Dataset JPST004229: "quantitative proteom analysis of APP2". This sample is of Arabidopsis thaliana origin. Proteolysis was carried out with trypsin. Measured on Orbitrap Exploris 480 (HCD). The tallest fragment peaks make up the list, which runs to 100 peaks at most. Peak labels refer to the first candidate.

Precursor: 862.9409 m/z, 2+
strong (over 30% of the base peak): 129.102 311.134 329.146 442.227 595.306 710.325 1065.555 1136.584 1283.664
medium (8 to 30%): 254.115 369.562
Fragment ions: {"595.306": "y5", "710.325": "y6", "1065.555": "y9", "1136.584": "y10", "1283.664": "y11", "329.146": "b4", "442.227": "b5", "129.102": "y1-H2O", "254.115": "b3-H2O", "311.134": "b4-H2O"}
Assignment: (ac)-AGTGLFAEILDGEVYK
ID confidence: 0.90
Modified residues: acetylation on the N-terminus
Molecular formula: C79H121N17O26
Backbone bonds with an ion: 6 of 15
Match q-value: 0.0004
Neutral mass: 1723.867 Da